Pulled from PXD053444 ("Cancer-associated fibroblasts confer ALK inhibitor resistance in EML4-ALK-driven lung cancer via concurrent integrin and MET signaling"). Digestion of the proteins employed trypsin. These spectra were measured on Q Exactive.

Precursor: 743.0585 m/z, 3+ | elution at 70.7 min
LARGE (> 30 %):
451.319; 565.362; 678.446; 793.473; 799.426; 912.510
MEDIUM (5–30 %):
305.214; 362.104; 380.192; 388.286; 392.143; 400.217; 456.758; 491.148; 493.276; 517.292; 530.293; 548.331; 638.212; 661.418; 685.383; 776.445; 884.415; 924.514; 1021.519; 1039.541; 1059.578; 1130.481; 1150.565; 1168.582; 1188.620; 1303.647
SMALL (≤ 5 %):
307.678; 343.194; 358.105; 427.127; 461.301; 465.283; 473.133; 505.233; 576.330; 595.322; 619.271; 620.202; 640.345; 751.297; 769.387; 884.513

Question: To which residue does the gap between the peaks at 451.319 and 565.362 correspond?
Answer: Gap: 114.043 | Match: asparagine (N) | Residue mass: 114.043

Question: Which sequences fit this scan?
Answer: [+304.2071]-DPPANLFEDMDLNK[+304.2071] (0.99)

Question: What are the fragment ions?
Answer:
m/z 305.214: cleaved tag
m/z 362.104: int(DMD)
m/z 380.192: int(PPAN)
m/z 392.143: int(FED)
m/z 451.319: y1
m/z 493.276: int(PPANL)
m/z 517.292: b2
m/z 548.331: y2-NH3
m/z 565.362: y2
m/z 640.345: int(PPANLF)
m/z 661.418: y3-NH3
m/z 678.446: y3
m/z 685.383: b4
m/z 776.445: y4-NH3
m/z 793.473: y4
m/z 799.426: b5
m/z 884.513: a6
m/z 912.510: b6
m/z 924.514: y5
m/z 1039.541: y6
m/z 1059.578: b7
m/z 1150.565: y7-H2O
m/z 1168.582: y7
m/z 1188.620: b8
m/z 1303.647: b9

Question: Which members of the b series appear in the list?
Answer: b2, b4, b5, b6, b7, b8 and b9.

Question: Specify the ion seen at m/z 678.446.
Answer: That's y3 at m/z 678.446, in other words the last 3 residues (LNK), charge 1+.